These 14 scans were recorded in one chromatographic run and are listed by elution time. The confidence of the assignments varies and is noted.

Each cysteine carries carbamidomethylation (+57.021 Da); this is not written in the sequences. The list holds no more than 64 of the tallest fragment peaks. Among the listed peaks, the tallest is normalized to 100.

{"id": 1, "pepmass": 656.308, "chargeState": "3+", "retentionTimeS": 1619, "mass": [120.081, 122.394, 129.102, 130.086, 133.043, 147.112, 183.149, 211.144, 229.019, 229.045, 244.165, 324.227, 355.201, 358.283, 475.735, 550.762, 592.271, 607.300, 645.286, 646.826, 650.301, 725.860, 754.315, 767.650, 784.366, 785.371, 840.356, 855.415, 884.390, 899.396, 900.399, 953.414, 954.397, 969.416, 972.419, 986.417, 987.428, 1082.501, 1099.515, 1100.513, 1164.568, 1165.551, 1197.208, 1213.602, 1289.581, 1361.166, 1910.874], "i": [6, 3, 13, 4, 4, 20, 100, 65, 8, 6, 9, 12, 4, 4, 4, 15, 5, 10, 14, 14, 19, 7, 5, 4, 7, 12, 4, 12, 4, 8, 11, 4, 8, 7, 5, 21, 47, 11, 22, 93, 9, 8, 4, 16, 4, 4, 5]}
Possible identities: not identified

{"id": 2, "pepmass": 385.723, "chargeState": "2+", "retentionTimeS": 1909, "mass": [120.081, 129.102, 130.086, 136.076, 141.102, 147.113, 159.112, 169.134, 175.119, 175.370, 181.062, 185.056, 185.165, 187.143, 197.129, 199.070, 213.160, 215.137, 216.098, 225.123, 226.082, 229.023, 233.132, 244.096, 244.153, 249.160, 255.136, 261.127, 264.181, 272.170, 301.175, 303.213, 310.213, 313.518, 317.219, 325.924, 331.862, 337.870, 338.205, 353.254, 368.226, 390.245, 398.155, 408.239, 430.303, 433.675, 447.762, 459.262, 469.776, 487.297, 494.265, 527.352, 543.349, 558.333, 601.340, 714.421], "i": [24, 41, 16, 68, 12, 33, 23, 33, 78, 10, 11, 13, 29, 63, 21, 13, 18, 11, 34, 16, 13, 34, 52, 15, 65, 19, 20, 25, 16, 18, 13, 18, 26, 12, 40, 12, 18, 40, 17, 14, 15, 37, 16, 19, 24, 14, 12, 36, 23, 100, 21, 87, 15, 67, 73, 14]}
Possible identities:
- NEPIGLK - 45%
Marked peaks: 129.102 -> y1-H2O; 130.086 -> y1-NH3; 147.113 -> y1; 216.098 -> a2; 226.082 -> b2-H2O; 244.096 -> b2; 264.181 -> y5^2; 317.219 -> y3; 430.303 -> y4; 527.352 -> y5

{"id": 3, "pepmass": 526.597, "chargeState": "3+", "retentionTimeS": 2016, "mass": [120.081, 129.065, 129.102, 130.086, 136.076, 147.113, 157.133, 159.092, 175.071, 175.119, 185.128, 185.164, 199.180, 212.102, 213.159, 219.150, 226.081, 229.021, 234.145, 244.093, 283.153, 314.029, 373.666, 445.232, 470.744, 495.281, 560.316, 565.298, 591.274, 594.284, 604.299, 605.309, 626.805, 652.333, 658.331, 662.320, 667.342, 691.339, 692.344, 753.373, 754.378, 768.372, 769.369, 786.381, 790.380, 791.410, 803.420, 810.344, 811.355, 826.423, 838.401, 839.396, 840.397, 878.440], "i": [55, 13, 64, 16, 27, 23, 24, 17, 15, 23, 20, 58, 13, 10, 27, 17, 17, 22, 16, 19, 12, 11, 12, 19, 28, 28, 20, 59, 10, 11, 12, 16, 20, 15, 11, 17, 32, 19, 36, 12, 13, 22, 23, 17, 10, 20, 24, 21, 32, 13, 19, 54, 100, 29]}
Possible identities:
- ENIKPNETSPSFSK - 90%
Modifications: none
Calculated mass: 1576.7733 Da
Matched intensity: 24%
Taxon: Homo sapiens
Stretches of unproven order: E1-N2, I3-E7, P10-F12
Marked peaks: 120.081 -> immonium F; 129.102 -> y1-H2O; 130.086 -> y1-NH3; 147.113 -> y1; 226.081 -> b2-H2O; 234.145 -> y2; 244.093 -> b2; 283.153 -> y5^2; 565.298 -> y5; 652.333 -> y6; 753.373 -> y7

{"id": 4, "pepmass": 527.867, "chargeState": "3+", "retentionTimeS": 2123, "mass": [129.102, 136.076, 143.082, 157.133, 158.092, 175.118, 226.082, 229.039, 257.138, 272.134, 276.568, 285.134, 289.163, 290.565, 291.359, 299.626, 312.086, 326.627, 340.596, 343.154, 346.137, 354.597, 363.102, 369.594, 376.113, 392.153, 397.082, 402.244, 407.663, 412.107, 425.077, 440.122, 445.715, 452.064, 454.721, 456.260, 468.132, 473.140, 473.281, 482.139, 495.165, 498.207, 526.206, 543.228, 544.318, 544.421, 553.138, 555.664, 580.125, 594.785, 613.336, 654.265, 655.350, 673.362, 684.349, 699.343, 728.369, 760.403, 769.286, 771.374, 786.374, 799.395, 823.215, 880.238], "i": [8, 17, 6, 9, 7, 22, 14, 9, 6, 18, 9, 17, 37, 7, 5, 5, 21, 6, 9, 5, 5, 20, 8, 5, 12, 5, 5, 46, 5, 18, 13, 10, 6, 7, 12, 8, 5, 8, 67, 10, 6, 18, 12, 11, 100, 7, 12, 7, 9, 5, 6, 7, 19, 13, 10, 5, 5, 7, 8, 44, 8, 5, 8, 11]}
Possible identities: no confident match

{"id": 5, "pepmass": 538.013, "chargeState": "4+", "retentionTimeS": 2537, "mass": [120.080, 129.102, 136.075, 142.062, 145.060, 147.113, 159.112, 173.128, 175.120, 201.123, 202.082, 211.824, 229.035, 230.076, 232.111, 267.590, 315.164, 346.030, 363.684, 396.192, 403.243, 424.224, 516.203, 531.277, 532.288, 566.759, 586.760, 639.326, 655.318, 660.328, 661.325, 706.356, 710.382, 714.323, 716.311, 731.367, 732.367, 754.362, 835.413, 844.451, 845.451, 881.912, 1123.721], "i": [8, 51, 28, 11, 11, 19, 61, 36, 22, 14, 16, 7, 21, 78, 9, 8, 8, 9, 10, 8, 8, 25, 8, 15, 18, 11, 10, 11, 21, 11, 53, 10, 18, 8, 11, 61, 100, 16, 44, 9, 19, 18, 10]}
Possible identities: unknown

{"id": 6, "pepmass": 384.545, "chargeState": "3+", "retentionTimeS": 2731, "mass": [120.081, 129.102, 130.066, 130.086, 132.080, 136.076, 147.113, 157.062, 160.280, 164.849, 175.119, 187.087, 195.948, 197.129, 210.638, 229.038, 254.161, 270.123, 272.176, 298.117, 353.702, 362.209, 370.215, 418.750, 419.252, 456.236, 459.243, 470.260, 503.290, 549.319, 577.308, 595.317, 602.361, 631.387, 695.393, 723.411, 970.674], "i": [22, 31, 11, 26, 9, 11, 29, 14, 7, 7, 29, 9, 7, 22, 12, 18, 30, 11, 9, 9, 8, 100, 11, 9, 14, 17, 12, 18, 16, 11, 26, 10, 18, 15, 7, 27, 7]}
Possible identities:
- EWIPRPPEK - 90%
Modifications: none
Calculated mass: 1150.6135 Da
Matched intensity: 44%
Taxon: Homo sapiens
Stretches of unproven order: E1-W2, P4-R5, P6-E8
Marked peaks: 129.102 -> y1-H2O; 130.066 -> y2-NH3^2; 130.086 -> y1-NH3; 147.113 -> y1; 298.117 -> b2-H2O; 362.209 -> y6^2; 418.750 -> y7^2; 470.260 -> y4; 577.308 -> PRPPE internal; 723.411 -> y6

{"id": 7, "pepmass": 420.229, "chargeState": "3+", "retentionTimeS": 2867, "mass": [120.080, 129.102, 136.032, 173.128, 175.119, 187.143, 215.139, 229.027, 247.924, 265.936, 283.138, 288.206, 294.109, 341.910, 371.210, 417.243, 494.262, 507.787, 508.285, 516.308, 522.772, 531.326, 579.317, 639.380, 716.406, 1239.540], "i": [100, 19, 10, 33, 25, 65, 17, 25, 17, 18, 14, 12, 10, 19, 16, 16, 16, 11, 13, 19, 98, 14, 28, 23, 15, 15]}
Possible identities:
- TLGELDRDALR - 95%
Modifications: none
Calculated mass: 1257.6677 Da
Matched intensity: 39%
Taxon: Homo sapiens
Stretches of unproven order: E4-A9
Marked peaks: 175.119 -> y1; 187.143 -> a2; 215.139 -> b2; 288.206 -> y2; 494.262 -> y8^2; 522.772 -> y9^2; 579.317 -> y10^2

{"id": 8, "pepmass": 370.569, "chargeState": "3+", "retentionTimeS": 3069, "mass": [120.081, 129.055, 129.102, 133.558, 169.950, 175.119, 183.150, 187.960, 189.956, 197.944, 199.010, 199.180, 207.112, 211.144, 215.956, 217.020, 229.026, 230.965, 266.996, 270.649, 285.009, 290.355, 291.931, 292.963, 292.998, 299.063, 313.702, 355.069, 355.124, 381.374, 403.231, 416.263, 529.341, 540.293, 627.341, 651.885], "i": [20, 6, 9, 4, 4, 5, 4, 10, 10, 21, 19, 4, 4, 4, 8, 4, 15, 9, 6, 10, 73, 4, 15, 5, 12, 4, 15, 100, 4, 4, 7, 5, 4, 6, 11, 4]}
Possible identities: none found

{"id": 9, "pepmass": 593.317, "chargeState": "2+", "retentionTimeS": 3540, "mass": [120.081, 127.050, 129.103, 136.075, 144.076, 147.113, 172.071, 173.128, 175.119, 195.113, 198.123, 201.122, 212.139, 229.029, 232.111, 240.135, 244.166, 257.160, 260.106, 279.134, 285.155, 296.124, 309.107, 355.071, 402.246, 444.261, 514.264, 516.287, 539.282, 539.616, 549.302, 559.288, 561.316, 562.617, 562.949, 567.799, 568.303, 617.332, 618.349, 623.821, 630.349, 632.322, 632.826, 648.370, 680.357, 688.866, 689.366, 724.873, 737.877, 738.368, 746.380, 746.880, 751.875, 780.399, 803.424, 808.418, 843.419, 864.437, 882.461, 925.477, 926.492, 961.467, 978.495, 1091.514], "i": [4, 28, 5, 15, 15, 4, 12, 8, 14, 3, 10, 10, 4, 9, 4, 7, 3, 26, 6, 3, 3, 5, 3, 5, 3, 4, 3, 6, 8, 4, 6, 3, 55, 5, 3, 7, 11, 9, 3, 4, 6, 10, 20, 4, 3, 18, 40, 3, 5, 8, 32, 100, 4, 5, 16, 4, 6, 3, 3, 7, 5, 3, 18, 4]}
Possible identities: unassigned

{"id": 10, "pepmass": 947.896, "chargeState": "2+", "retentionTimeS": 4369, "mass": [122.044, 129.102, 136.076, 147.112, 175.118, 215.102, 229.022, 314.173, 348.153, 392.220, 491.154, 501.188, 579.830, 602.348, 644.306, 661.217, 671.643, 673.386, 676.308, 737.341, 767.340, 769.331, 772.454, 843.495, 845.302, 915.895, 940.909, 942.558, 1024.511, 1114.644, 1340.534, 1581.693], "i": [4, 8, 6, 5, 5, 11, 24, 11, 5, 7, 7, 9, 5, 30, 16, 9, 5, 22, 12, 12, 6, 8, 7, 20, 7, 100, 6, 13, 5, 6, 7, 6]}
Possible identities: unidentified

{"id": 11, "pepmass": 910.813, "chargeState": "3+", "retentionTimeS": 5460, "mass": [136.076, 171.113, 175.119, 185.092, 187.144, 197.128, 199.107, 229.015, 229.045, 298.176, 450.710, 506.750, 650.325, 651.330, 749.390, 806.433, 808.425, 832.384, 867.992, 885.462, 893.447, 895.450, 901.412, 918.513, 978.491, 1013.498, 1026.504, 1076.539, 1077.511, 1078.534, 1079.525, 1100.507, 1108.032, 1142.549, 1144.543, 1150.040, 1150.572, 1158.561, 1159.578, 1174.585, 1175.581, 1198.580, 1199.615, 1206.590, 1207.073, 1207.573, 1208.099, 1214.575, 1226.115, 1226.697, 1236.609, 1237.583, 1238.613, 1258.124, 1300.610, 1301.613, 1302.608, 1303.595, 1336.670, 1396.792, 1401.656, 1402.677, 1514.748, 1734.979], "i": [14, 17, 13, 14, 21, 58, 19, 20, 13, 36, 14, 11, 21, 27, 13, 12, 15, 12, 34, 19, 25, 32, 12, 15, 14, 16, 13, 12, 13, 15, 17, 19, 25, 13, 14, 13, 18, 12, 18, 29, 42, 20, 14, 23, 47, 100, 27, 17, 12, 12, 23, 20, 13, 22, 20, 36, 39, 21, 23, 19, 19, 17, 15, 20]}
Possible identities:
- SSGTASSVAFTPLQGLEIVNPQAAEKK - 40%
Marked peaks: 867.992 -> y16^2; 885.462 -> y8; 918.513 -> y17^2; 1206.590 -> b13; 1226.697 -> y11; 1396.792 -> y13; 1734.979 -> y16

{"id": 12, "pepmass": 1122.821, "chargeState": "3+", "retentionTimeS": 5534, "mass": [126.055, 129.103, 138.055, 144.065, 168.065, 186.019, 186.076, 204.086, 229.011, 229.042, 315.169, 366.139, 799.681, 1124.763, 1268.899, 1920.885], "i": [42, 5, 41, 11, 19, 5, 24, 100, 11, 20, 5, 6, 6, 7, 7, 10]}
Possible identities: unassigned

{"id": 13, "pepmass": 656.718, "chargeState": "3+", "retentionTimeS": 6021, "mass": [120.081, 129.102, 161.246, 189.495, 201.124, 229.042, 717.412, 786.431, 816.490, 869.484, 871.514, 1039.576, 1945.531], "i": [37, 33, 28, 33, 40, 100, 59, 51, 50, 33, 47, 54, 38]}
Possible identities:
- LQAEKADLLGIVSELQLK - 60%
Marked peaks: 129.102 -> y1-H2O; 717.412 -> y6; 816.490 -> y7; 869.484 -> b8; 1039.576 -> b10

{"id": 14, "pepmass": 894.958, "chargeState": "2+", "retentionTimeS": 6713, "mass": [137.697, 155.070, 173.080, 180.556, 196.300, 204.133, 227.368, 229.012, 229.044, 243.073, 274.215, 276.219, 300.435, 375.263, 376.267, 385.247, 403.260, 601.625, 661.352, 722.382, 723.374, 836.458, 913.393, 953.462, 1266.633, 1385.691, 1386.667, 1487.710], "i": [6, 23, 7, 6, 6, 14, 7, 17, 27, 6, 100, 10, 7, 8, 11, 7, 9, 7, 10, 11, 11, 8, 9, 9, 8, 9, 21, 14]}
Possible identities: none found

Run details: Source organism: Homo sapiens. Conditions of this sample: material: frontal cortex; clinical group: Alzheimer's disease. The protease here was trypsin. MS2 spectra: HCD, acquired on Orbitrap Eclipse.